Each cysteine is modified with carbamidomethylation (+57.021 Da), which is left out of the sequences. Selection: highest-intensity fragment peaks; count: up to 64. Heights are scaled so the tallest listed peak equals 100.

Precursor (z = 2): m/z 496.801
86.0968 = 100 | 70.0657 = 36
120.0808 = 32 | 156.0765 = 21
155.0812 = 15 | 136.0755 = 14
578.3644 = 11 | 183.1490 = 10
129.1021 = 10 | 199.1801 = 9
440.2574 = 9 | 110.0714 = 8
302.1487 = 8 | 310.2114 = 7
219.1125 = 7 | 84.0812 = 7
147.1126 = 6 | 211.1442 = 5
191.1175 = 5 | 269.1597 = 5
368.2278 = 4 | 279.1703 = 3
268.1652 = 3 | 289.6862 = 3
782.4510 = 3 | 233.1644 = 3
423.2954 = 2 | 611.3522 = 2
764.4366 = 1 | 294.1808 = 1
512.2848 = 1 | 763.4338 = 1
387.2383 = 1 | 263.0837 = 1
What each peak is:
156.0765,y1
269.1597,y2
368.2278,y3
578.3644,y5
289.6862,y5^2
782.4510,y7
440.2574,y8^2
211.1442,b2
268.1652,b3
512.2848,b5
183.1490,a2
155.0812,internal-PG
302.1487,internal-PGF
310.2114,internal-PIV
423.2954,internal-PIVL
611.3522,internal-PGFPIV
70.0657,immonium P
86.0968,immonium L/I
110.0714,immonium H
120.0808,immonium F
First choice: LPGFPIVLH, very high, 99%
Mods: none; Elemental formula: C50H77N11O10; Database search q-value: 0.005; Measured neutral mass: 991.587 Da; Cleavage: one end was not made by the enzyme; Order not fixed by the main ion series: none

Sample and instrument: Proteins were subjected to digestion with trypsin. The peptides were measured on Q Exactive HF.